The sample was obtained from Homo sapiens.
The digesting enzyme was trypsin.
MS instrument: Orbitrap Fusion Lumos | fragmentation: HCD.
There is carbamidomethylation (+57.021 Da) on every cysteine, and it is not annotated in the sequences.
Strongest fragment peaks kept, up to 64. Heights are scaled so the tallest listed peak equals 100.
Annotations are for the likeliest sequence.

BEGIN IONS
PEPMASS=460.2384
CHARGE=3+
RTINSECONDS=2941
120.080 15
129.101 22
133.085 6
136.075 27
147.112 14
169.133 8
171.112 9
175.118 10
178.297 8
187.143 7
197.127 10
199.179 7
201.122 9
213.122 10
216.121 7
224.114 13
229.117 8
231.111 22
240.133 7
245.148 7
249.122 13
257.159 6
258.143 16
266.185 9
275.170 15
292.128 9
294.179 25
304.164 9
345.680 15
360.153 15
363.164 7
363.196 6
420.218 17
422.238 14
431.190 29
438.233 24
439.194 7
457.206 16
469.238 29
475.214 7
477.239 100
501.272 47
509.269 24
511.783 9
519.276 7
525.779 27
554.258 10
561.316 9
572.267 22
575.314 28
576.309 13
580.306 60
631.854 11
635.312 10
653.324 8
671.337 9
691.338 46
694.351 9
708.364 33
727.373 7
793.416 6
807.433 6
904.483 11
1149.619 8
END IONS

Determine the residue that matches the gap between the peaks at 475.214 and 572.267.
The separation is 97.053, consistent with proline (P) at residue mass 97.053.

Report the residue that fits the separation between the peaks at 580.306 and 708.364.
Taking the difference yields 128.058, in agreement with glutamine (Q), residue mass 128.059.

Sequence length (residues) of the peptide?
It has 12 residues.

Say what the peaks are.
y(1) +K at 147.112, y(2) +Q at 275.170, y(3) +Y at 438.233, y(4) +A at 509.269, y(5) +A at 580.306, y(6) +Q at 708.364, y(7) +V at 807.433, y(8) +P at 904.483, y(9)(2+) +P at 501.272, b(4) at 475.214, b(5) +P at 572.267, b(6) +V at 671.337, y(1)-H2O at 129.101, y(2)-H2O at 257.159, y(2)-NH3 at 258.143, y(6)-NH3 at 691.338, b(3)-H2O at 360.153, b(4)-H2O at 457.206, b(5)-H2O at 554.258, b(6)-H2O at 653.324, a(2) at 249.122, int(PV-CO) at 169.133, int(PV) at 197.127, int(YQ) at 292.128, int(PPV) at 294.179, int(AYQ) at 363.164, int(PPVQ) at 422.238, imm(F) at 120.080, imm(Y) at 136.075

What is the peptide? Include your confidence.
  EFTPPVQAAYQK	99%
Another precursor seems to contribute: LDKSQIHDIVLVGGSTR, 4+, precursor 460.26. Ions: y(1) at 175.118, b(2) at 229.117, y(3) at 363.196, y(4) at 420.218, y(5) at 477.239, y(6) at 576.309, b(10) at 1149.619